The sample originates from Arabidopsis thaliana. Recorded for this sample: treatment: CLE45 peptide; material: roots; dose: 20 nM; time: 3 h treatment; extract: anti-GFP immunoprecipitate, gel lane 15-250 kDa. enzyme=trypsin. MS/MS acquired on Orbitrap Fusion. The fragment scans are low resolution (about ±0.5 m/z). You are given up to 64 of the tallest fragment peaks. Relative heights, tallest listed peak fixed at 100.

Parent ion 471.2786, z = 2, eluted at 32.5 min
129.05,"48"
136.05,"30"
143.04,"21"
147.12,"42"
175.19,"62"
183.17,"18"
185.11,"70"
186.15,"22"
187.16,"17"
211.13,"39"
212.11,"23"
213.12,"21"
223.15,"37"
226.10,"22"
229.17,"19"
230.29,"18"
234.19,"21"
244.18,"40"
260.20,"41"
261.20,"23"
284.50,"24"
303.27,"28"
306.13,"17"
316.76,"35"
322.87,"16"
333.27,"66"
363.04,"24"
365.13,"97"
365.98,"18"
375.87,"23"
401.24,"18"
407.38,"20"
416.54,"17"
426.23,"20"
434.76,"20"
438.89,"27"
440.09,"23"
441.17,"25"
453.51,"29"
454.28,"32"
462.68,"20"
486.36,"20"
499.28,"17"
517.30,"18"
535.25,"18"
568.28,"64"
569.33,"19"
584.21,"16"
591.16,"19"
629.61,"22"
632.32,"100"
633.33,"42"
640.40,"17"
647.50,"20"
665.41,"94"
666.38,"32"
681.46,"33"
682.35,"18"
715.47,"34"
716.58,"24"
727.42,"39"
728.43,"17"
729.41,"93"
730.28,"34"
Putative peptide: VLPPQM[+15.9949]LK
Reliability: medium, 80%
Lower-ranked matches: VIPPQM[+15.9949]LK (very low, 15%)
The I/L forms fit the peaks equally well.
Assigned peaks under the best match:
129.05  y_1-H2O
147.12  y_1
185.11  a_2
260.20  y_2
316.76  y_5++
365.13  y_6++
407.38  y_3 or b_4
535.25  y_4 or b_5
632.32  y_5
633.33  y_5 13C
729.41  y_6
730.28  y_6 13C